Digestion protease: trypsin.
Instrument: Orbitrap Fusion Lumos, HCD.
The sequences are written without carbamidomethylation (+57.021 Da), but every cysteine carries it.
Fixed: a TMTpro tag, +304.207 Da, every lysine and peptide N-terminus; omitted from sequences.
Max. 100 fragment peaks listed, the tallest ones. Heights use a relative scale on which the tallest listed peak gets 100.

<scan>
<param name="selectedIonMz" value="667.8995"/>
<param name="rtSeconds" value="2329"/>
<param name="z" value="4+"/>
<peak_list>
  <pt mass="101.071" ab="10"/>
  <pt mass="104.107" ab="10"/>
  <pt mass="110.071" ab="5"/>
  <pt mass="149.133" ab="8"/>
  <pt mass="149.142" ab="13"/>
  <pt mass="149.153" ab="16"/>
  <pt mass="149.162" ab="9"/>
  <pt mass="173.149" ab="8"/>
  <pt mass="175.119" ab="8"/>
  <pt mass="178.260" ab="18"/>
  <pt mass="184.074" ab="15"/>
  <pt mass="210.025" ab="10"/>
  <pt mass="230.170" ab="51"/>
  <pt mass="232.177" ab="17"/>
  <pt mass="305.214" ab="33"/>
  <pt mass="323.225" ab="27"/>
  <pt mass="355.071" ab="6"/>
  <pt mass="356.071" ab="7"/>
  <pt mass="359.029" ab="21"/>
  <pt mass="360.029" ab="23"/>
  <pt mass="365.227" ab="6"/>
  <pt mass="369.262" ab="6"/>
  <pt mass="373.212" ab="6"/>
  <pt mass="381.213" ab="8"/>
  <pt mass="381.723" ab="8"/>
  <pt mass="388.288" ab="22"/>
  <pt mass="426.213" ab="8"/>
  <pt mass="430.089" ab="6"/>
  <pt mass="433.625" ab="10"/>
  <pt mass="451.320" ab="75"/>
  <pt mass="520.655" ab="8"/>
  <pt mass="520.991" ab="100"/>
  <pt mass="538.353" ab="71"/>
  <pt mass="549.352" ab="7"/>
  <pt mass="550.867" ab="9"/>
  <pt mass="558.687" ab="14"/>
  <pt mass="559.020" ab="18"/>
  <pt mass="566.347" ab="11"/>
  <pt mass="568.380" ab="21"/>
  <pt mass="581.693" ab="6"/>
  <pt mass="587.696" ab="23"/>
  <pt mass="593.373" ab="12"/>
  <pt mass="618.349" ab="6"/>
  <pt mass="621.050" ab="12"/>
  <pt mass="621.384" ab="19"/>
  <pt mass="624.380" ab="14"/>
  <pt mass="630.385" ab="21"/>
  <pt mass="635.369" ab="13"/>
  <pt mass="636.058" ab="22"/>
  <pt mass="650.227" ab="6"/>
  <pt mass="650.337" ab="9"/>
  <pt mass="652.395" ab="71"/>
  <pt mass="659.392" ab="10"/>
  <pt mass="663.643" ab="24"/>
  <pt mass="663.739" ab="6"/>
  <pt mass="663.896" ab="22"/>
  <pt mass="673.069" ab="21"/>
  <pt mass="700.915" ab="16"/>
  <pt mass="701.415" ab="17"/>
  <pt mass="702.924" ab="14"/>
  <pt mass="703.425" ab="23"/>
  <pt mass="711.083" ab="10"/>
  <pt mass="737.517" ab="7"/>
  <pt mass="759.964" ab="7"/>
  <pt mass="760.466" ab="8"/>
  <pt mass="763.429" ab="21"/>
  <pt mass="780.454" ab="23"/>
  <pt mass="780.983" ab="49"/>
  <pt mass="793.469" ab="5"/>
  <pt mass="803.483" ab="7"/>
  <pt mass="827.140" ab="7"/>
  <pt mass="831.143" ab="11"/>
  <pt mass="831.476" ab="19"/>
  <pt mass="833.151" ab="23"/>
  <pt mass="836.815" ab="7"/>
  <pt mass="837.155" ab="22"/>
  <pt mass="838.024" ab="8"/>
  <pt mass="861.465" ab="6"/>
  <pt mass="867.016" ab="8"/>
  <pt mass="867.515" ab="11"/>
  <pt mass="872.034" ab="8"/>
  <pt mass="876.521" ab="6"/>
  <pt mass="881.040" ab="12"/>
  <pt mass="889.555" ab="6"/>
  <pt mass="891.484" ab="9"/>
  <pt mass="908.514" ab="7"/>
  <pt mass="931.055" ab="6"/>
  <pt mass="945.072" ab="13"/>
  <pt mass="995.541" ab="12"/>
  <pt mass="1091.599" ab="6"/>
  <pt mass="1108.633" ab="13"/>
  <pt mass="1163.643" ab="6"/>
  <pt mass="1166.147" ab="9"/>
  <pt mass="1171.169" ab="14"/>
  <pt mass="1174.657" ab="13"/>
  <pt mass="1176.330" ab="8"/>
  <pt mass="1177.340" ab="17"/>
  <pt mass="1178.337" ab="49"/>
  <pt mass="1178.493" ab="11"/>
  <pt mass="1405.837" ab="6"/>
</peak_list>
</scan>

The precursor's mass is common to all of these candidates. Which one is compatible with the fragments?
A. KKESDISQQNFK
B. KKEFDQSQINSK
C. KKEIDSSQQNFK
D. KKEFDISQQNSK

D, namely KKEFDISQQNSK.

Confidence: confident, 99%
Peak identities: {"y1": 451.320, "y2": 538.353, "y3": 652.395, "y4": 780.454, "y5": 908.514, "y6": 995.541, "y7": 1108.633, "b1": 737.517, "b1++": 369.262, "b3+++": 433.625, "b5++": 780.983, "b5+++": 520.991, "b6+++": 558.687, "b7++": 881.040, "b7+++": 587.696, "b8++": 945.072, "b8+++": 630.385, "b9+++": 673.069, "b10+++": 711.083, "y3-NH3": 635.369, "y4-NH3": 763.429, "y4-H2O++": 381.723, "y5-NH3": 891.484, "y7-NH3": 1091.599, "b7-H2O++": 872.034, "precursor-NH3++++": 663.643, "Imm-Q": 101.071, "cleaved tag": 305.214, "b6+++ 13C": 559.020, "precursor-NH3++++ 13C": 663.896}